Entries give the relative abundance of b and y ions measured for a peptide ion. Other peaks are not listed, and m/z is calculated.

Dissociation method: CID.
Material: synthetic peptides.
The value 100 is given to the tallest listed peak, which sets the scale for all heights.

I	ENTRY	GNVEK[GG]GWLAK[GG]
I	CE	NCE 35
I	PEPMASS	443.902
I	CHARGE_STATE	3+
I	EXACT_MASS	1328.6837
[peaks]
172.072  10% b2
223.142  14% y3++
261.156  40% y1
271.140  12% b3
316.182  6% y4++
321.664  1% b5++
332.193  100% y2
344.692  3% y5++
400.183  18% b4
465.761  9% y6++
499.756  59% b8++
530.283  34% y7++
535.275  33% b9++
579.817  18% y8++
631.356  2% y4
636.838  4% y9++
642.321  5% b5
688.378  3% y5
699.342  5% b6
885.421  8% b7
//

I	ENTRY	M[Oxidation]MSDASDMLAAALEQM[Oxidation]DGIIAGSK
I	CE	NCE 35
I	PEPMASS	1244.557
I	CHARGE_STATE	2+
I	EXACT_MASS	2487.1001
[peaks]
362.203  7% y4
475.287  17% y5
481.142  3% b4
552.179  5% b5
588.372  5% y6
639.211  3% b6
645.393  20% y7
674.842  3% y13++
710.361  3% y14++
754.238  10% b7
760.420  15% y8
867.942  7% y17++
885.279  15% b8
907.455  17% y9
925.455  7% y18++
968.971  7% y19++
998.363  20% b9
1004.490  3% y20++
1035.514  37% y10
1062.003  5% y21++
1069.400  20% b10
1105.519  10% y22++
1140.437  36% b11
1164.557  88% y11
1171.040  7% y23++
1211.474  41% b12
1277.641  80% y12
1324.558  19% b13
1348.678  100% y13
1419.715  80% y14
1453.601  14% b14
1490.752  83% y15
1581.659  10% b15
1603.836  22% y16
1728.695  3% b16
1734.876  10% y17
1843.722  8% b17
1849.903  5% y18
1900.743  3% b18
1936.935  5% y19
//

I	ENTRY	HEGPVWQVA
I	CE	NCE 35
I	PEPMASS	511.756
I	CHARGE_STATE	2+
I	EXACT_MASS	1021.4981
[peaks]
189.123  4% y2
317.182  3% y3
353.669  2% b6++
417.698  12% b7++
467.233  100% b8++
503.261  8% y4
520.251  6% b5
706.331  5% b6
834.389  16% b7
//

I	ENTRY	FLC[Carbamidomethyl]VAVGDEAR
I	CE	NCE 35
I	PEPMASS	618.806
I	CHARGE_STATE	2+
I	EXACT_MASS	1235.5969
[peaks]
246.156  6% y2
261.160  11% b2
323.661  56% y6++
375.199  6% y3
421.190  28% b3
488.729  44% y9++
490.226  22% y4
520.259  22% b4
545.271  11% y10++
547.247  100% y5
591.296  39% b5
646.315  50% y6
690.364  56% b6
717.353  72% y7
747.386  11% b7
816.421  28% y8
976.452  39% y9
//

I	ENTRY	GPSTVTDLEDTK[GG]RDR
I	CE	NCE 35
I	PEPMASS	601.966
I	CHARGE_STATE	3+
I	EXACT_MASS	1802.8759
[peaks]
223.627  4% y3++
242.114  2% b3
343.161  2% b4
395.220  7% y5++
442.230  5% b5
452.733  3% y6++
517.255  3% y7++
573.797  12% y8++
631.310  13% y9++
681.834  100% y10++
731.368  46% y11++
781.892  23% y12++
815.389  2% b14++
825.408  31% y13++
//

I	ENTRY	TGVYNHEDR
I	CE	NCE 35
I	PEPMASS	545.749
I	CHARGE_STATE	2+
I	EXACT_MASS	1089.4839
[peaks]
175.119  25% y1
258.145  11% b3
278.627  3% y4++
290.146  21% y2
336.659  2% b6++
401.180  10% b7++
417.180  39% y6++
419.188  12% y3
421.208  6% b4
466.715  84% y7++
495.225  15% y8++
535.251  7% b5
556.247  65% y4
670.290  52% y5
672.310  15% b6
801.353  10% b7
833.354  100% y6
916.380  70% b8
932.422  8% y7
989.444  2% y8
//

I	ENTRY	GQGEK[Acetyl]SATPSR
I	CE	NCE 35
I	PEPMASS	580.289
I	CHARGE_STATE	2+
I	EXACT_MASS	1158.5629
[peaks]
175.119  3% y1
186.087  6% b2
243.109  2% b3
262.151  2% y2
359.204  100% y3
372.151  5% b4
394.717  4% y7++
459.238  2% y8++
460.251  43% y4
487.749  17% y9++
531.289  19% y5
542.257  13% b5
551.778  2% y10++
618.321  42% y6
629.289  5% b6
700.326  14% b7
788.426  26% y7
801.374  32% b8
917.469  4% y8
974.490  33% y9
985.458  2% b10
//